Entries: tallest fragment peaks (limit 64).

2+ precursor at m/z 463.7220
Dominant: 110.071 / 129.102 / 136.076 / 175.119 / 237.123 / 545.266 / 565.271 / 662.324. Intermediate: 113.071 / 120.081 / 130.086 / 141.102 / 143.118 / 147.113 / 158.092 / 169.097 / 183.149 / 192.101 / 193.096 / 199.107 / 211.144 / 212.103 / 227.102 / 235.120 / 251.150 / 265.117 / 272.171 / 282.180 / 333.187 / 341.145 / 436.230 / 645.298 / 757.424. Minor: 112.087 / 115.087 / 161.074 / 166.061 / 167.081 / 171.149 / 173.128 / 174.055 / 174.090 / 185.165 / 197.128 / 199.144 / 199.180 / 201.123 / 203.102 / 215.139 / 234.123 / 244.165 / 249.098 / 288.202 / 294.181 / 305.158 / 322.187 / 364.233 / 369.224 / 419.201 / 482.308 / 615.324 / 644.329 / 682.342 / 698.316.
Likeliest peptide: TYPENFR
Reliability: high, 98%
PTMs: none | Elemental formula: C42H59N11O13 | Precursor error: +0.1 ppm | Explained intensity: 56% | Backbone bonds with an ion: 5 of 6 | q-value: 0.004 | Measured neutral mass: 925.429 Da
Peak labels: {"R-NH3 immonium": 112.087, "F immonium": 120.081, "Y immonium": 136.076, "y1-NH3": 158.092, "y1": 175.119, "internal PE-CO": 199.107, "internal PE": 227.102, "a2": 237.123, "b2": 265.117, "y2-NH3": 305.158, "y2": 322.187, "internal PEN": 341.145, "y3-NH3": 419.201, "y3": 436.230, "y4": 565.271, "y5-NH3": 645.298, "y5": 662.324}

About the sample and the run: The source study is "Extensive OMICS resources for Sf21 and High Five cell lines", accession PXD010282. The study covers Spodoptera frugiperda and Trichoplusia ni. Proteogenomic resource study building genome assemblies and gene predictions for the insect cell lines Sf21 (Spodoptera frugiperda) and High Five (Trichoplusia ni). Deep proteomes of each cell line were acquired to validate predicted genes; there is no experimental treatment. The sample: strain: Sf21; material: cells; extract: tryptic peptides, high pH reversed-phase prefractionated; method: MaxQuant Andromeda peak list, HCD FTMS. The digestion used trypsin. Charge deconvolution was applied to those fragments whose charge was readable.